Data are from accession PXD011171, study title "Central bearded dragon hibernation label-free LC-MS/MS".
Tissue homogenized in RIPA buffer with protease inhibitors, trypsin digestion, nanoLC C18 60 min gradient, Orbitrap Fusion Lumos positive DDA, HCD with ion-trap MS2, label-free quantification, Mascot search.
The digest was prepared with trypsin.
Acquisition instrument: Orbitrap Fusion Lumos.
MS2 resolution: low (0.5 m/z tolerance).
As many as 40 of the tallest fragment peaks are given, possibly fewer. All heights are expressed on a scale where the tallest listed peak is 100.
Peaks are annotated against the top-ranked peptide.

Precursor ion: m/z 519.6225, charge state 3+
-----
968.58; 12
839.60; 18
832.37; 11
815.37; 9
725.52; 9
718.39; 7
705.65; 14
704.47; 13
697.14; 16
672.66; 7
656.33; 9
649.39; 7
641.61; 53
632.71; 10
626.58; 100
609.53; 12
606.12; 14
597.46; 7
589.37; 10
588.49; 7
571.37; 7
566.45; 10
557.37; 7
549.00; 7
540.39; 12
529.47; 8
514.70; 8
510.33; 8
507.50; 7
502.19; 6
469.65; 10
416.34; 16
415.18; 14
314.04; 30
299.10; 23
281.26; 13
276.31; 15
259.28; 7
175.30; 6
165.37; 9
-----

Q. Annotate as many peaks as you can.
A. 175.30 [y1] | 259.28 [b2-NH3] | 276.31 [b2] | 314.04 [y5^2+] | 416.34 [y3] | 514.70 [b9^2+] | 529.47 [y4] | 549.00 [y9^2+] | 589.37 [b5] | 606.12 [y10^2+] | 609.53 [y5-NH3] | 626.58 [y5] | 641.61 [y11^2+] | 705.65 [y12^2+] | 718.39 [b6] | 725.52 [y6] | 815.37 [b7-NH3] | 832.37 [b7] | 839.60 [y7] | 968.58 [y8]

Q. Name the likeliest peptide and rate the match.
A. FQANQENVPILKR (0.99)

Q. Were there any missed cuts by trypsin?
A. 1, namely after K12.

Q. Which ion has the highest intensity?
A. Identity of m/z 626.58: y5 - the last 5 residues (PILKR), charge 1+.

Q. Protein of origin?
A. Sodium/potassium-transporting ATPase subunit alpha (ATP1A1, A0ABM5FQV5), residues 432 to 444.